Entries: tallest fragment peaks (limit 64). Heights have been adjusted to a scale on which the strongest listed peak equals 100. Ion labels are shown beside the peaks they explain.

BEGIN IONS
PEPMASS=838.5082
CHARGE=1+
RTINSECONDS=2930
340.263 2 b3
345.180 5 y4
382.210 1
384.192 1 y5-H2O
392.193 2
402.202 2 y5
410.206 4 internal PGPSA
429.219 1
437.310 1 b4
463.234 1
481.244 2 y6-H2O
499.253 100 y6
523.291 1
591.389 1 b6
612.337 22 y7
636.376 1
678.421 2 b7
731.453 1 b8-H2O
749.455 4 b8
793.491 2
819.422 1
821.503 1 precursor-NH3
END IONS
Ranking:
1. LLLPGPSAA	98%
Molecular formula: C39H67N9O11; Theoretical neutral mass: 837.4960 Da; Backbone bonds with an ion: 7 of 8; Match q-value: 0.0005; Protein: Peptidyl-prolyl cis-trans isomerase B (PPIB, P23284); Location: 25-33; Species: Homo sapiens; Stretches of unproven order: none

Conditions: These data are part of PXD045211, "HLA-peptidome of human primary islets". The sample was obtained from Homo sapiens. Recorded for this sample: material: pancreatic islets; clinical group: non-diabetic donor; treatment: none (untreated); extract: HLA class I-bound peptides (W6/32 immunoprecipitation). Proteolytic digestion was not part of the sample preparation. Source instrument: timsTOF SCP.